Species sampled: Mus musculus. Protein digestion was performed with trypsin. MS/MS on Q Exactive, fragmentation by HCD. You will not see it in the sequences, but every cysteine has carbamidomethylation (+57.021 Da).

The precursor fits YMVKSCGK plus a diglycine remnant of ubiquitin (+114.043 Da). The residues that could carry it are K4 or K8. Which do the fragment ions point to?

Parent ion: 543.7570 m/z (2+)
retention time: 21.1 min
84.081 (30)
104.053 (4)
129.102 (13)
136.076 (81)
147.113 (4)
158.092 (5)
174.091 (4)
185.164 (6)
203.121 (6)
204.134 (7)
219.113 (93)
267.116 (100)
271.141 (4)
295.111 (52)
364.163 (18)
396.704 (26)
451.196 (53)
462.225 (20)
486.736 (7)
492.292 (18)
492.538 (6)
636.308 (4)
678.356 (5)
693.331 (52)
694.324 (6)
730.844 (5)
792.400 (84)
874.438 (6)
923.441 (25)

The modification is placed on K4, which gives YMVK(gg)SCGK. The ion evidence from y2 at 204.134, y3 at 364.163 and y4 at 451.196 matches a modified K4 and not a modification on K8.

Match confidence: high
Interpreted peaks: {"imm(K-NH3)": 84.081, "imm(M)": 104.053, "y1-H2O": 129.102, "imm(Y)": 136.076, "y1": 147.113, "y2": 204.134, "a2": 267.116, "b2": 295.111, "y3": 364.163, "y6^2": 396.704, "y4": 451.196, "y7^2": 462.225, "b4": 636.308, "y5": 693.331, "y6": 792.400, "y7": 923.441}